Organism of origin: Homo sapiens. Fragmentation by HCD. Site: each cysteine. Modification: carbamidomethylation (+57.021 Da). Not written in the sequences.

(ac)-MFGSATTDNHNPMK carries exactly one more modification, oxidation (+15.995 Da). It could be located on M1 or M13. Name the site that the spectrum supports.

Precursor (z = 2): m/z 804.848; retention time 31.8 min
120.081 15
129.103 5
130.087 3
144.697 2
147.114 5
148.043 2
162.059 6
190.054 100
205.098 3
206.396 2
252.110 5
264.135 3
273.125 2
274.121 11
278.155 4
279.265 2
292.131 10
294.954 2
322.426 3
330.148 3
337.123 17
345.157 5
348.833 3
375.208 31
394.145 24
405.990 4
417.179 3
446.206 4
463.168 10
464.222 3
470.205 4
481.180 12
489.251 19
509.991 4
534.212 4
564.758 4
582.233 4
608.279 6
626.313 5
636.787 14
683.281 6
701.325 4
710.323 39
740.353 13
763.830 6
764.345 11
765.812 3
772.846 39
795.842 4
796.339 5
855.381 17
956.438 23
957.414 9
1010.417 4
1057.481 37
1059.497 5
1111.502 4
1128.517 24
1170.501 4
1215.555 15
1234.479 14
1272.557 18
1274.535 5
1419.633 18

The modification is placed on M1, which gives (ac)-M(ox)FGSATTDNHNPMK. A modification at M1 accounts for b1 at 190.054, y13++ at 710.323 and y9 at 1057.481, whereas one at M13 does not.

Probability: 99%
Labelled peaks: 147.114 = y1; 278.155 = y2; 375.208 = y3; 489.251 = y4; 626.313 = y5; 740.353 = y6; 855.381 = y7; 956.438 = y8; 1057.481 = y9; 1128.517 = y10; 564.758 = y10++; 1215.555 = y11; 608.279 = y11++; 1272.557 = y12; 636.787 = y12++; 1419.633 = y13; 710.323 = y13++; 190.054 = b1; 337.123 = b2; 394.145 = b3; 481.180 = b4; 1234.479 = b11; 129.103 = y1-H2O; 130.087 = y1-NH3; 470.205 = y8-NH3++; 1111.502 = y10-NH3; 701.325 = y13-H2O++; 273.125 = b2-CH4SO; 330.148 = b3-CH4SO; 417.179 = b4-CH4SO; 463.168 = b4-H2O; 534.212 = b5-H2O; 162.059 = a1; 772.846 = precursor-CH4SO++; 795.842 = precursor-H2O++; 796.339 = precursor-NH3++; 205.098 = internal FG; 252.110 = internal NH; 274.121 = internal FGS-H2O; 292.131 = internal FGS; 120.081 = imm(F)